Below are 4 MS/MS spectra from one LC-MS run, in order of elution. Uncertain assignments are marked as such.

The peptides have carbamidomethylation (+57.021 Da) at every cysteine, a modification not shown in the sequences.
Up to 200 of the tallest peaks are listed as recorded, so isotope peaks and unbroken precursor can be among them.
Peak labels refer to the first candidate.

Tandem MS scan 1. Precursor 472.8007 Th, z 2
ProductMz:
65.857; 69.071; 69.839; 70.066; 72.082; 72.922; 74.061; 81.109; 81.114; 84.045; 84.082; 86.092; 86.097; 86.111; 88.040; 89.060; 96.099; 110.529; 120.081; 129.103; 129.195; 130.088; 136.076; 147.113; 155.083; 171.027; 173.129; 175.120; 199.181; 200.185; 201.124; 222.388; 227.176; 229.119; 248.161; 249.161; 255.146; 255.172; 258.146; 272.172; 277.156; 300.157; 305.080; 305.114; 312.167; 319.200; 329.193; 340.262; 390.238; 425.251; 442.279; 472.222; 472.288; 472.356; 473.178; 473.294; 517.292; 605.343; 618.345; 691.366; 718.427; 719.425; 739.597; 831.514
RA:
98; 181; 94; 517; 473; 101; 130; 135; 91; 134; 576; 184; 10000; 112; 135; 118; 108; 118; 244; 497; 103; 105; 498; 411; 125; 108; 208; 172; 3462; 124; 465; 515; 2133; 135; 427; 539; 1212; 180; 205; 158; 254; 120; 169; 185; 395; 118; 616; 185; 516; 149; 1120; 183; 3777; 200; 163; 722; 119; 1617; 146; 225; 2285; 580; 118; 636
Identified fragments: nothing assigned
Proposed sequence: none found
Neutral mass: 943.587 Da

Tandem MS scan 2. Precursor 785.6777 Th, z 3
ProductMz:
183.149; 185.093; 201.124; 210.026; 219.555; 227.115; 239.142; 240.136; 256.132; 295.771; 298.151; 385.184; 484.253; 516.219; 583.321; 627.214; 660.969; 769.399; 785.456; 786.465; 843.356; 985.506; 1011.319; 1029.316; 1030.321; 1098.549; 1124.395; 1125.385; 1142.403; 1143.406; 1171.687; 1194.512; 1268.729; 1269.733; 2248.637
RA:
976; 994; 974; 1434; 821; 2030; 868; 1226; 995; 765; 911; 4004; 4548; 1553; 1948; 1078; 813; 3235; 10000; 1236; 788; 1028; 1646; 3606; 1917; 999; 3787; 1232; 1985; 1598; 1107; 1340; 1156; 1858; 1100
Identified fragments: nothing assigned
Proposed sequence: unidentified
Neutral mass: 2354.011 Da

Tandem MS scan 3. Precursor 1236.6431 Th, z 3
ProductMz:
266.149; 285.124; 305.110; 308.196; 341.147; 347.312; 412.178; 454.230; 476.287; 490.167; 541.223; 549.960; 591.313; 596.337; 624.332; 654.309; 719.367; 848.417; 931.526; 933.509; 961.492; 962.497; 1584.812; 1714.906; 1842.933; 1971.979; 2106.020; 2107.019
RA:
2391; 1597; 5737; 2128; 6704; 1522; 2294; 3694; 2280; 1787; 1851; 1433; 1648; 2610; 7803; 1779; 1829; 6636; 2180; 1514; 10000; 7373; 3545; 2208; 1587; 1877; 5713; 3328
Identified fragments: nothing assigned
Proposed sequence: no reliable match
Neutral mass: 3706.907 Da

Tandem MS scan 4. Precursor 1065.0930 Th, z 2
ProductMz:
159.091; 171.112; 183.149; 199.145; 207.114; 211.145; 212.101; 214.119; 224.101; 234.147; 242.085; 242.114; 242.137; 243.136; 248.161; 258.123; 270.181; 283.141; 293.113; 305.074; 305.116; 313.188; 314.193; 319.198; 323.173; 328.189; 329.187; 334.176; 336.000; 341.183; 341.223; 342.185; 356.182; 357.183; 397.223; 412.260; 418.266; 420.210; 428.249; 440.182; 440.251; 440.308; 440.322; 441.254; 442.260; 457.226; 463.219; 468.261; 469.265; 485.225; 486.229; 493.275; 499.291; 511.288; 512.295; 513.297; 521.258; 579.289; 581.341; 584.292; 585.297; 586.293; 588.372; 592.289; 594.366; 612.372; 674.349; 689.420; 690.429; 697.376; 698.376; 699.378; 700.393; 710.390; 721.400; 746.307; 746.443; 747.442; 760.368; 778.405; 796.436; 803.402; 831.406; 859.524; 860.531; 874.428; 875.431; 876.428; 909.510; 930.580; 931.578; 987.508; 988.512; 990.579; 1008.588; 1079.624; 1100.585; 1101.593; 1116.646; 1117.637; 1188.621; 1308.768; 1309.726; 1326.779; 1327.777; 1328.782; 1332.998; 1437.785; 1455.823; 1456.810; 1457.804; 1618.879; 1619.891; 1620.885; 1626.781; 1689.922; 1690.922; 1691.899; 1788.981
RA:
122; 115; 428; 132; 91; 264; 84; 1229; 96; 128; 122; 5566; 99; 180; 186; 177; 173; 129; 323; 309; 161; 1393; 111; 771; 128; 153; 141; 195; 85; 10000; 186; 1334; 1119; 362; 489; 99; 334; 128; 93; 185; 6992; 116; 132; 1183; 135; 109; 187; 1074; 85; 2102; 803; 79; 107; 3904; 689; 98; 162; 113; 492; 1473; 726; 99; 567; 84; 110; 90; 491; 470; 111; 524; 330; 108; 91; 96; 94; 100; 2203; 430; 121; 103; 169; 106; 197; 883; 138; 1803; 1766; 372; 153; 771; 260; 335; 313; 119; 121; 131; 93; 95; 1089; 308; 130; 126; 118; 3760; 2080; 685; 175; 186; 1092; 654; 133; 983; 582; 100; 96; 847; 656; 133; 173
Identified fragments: nothing assigned
Proposed sequence: not identified
Neutral mass: 2128.171 Da

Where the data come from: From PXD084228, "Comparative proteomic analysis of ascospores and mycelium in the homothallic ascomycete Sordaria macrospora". Organism: Sordaria macrospora. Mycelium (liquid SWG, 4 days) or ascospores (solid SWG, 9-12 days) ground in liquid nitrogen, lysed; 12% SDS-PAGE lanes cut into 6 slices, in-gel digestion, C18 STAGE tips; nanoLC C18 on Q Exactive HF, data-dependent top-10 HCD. Digestion of the proteins employed trypsin. MS/MS on Q Exactive HF, fragmentation by HCD.